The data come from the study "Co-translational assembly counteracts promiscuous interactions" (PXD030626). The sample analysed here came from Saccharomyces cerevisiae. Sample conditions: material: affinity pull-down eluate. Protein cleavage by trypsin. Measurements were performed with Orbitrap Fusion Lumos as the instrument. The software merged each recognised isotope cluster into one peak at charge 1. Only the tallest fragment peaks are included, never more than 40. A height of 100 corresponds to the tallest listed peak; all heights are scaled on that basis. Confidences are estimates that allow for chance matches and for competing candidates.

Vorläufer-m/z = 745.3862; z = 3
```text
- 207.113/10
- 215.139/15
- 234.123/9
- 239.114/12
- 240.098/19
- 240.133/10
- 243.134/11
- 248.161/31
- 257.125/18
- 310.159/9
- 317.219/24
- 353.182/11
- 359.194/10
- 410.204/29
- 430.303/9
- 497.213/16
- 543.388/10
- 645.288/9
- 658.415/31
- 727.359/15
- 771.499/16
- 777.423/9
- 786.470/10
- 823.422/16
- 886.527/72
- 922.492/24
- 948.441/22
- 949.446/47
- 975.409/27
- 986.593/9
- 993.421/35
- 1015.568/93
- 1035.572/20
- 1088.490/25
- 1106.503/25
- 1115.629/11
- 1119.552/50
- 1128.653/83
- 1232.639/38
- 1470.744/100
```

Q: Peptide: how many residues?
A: Number of residues: 19.

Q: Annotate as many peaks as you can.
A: y3 317.219; y4 430.303; y5 543.388; y6 658.415; y7 771.499; y8 886.527; y9 1015.568; y10 1128.653; b8 993.421; b8++ 497.213; b9 1106.503; y14-H2O++ 777.423; b2-H2O 240.133; b5-H2O 645.288; b8-H2O 975.409; b9-H2O 1088.490; a3 359.194; internal LE-CO 215.139; internal LE 243.134

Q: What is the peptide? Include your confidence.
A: EKEEFQDSILEDLDLLGIK (confident)

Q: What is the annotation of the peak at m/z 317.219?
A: The identity of the m/z 317.219 peak is y3: the last 3 residues (GIK), charge 1+.

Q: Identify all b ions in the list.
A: b8 and b9.

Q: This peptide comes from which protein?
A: Glutamate--tRNA ligase, cytoplasmic (GUS1, P46655), residues 248 to 266.